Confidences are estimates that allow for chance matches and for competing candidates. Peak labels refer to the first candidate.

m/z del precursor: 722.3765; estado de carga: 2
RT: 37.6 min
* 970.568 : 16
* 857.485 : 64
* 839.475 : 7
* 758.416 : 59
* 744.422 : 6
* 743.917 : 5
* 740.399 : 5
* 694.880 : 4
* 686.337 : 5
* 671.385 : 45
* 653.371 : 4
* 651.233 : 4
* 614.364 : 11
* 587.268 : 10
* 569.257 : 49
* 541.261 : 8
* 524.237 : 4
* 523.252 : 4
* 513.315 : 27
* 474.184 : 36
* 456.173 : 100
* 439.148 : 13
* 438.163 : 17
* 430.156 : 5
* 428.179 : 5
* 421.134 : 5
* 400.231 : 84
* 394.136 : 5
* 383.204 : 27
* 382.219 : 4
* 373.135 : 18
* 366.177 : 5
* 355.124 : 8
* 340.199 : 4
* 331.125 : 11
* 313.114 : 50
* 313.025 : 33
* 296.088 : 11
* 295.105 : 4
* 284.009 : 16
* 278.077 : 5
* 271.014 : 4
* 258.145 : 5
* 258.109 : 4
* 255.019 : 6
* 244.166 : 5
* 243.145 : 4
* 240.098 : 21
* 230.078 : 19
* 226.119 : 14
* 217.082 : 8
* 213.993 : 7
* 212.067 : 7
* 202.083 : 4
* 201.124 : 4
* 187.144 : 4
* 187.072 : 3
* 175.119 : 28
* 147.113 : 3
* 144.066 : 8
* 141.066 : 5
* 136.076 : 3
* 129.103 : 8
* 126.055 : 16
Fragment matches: {"175.119": "y1", "400.231": "y3", "513.315": "y4", "614.364": "y5", "671.385": "y6", "758.416": "y7", "857.485": "y8", "970.568": "y9", "144.066": "b1", "258.109": "b2", "373.135": "b3", "474.184": "b4", "587.268": "b5", "686.337": "b6", "382.219": "y3-H2O", "383.204": "y3-NH3", "653.371": "y6-H2O", "839.475": "y8-H2O", "240.098": "b2-H2O", "355.124": "b3-H2O", "456.173": "b4-H2O", "569.257": "b5-H2O", "202.083": "int(ND-CO)", "217.082": "int(DT)", "226.119": "int(PQ)", "230.078": "int(ND)", "313.114": "int(NDT-H2O)", "331.125": "int(NDT)"}
Top candidate: [+42.0106]-TNDTIVSGTLPQR [99%]
Mods: acetylation on the N-terminus
Formula: C60H102N18O23
Monoisotopic mass: 1442.7365 Da
Share of listed intensity explained: 75%
Source protein: Fatty acid synthase (FASN, P49327)
Location: 2075-2087
Species: Homo sapiens
Neutral mass: 1442.738 Da

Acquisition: Material from Homo sapiens was analysed. Fragmentation was carried out by HCD.